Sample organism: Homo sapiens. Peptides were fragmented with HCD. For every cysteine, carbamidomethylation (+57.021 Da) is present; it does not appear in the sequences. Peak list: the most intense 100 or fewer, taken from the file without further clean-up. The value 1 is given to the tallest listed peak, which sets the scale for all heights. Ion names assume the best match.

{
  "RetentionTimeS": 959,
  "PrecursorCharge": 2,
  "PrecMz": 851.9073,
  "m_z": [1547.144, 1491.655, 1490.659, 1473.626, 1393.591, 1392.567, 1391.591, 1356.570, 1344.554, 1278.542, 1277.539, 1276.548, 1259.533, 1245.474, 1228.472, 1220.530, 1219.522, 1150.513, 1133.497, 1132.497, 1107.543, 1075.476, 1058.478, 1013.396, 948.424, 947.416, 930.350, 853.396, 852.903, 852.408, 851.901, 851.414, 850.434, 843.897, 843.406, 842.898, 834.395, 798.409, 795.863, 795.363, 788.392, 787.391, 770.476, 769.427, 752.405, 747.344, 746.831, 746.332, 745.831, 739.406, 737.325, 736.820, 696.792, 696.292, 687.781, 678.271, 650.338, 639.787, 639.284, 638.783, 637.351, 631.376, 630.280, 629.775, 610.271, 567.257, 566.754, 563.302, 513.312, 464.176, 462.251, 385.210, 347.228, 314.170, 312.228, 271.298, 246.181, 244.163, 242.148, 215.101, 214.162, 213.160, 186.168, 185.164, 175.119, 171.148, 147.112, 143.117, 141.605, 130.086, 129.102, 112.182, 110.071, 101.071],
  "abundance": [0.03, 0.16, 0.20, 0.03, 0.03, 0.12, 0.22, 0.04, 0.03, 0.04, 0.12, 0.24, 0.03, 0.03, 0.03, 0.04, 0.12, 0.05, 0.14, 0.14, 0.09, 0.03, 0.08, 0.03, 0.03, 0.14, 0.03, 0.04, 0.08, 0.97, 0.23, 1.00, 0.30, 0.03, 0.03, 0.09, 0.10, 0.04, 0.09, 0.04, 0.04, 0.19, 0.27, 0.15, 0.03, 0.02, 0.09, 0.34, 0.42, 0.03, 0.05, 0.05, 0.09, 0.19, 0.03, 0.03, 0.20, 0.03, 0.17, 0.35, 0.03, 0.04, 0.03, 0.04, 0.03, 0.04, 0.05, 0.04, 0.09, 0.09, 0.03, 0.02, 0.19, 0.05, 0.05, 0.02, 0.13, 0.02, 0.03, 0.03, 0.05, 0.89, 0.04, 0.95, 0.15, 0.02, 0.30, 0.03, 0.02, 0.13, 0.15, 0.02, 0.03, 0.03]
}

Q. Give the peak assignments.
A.
- 147.112: y1 +K
- 246.181: y2 +V
- 347.228: y3 +T
- 462.251: y4 +D
- 563.302: y5 +T
- 650.338: y6 +S
- 787.391: y7 +H
- 947.416: y8 +C
- 1075.476: y9 +Q
- 1132.497: y10 +G
- 566.754: y10 2+
- 1219.522: y11 +S
- 610.271: y11 2+
- 1276.548: y12 +G
- 638.783: y12 2+
- 1391.591: y13 +D
- 696.292: y13 2+
- 1490.659: y14 +V
- 745.831: y14 2+
- 795.363: y15 2+ +V
- 213.160: b2 +IV
- 312.228: b3 +V
- 1356.570: b13
- 129.102: y1-H2O
- 130.086: y1-NH3
- 1259.533: y12-NH3
- 629.775: y12-H2O 2+
- 687.781: y13-NH3 2+
- 1473.626: y14-NH3
- 736.820: y14-H2O 2+
- 737.325: y14-NH3 2+
- 185.164: a2
- 842.898: precursor-H2O 2+
- 851.901: precursor 2+
- 215.101: int VD
- 314.170: int VVD
- 101.071: immonium Q
- 110.071: immonium H
- 186.168: a2 M+1
- 214.162: b2 M+1
- 567.257: y10 2+ M+1
- 630.280: y12-H2O 2+ M+1
- 639.284: y12 2+ M+1
- 639.787: y12 2+ M+2
- 696.792: y13 2+ M+1
- 746.332: y14 2+ M+1
- 746.831: y14 2+ M+2
- 788.392: y7 M+1
- 843.406: precursor-H2O 2+ M+1
- 948.424: y8 M+1
- 1133.497: y10 M+1
- 1220.530: y11 M+1
- 1491.655: y14 M+1

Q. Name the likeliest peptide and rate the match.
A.
  IVVDGSGQCHSTDTVK (99%)

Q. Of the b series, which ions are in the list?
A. b2, b3 and b13.

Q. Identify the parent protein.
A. E3 ubiquitin-protein ligase SMURF1 (SMURF1, Q9HCE7), residues 40 to 55.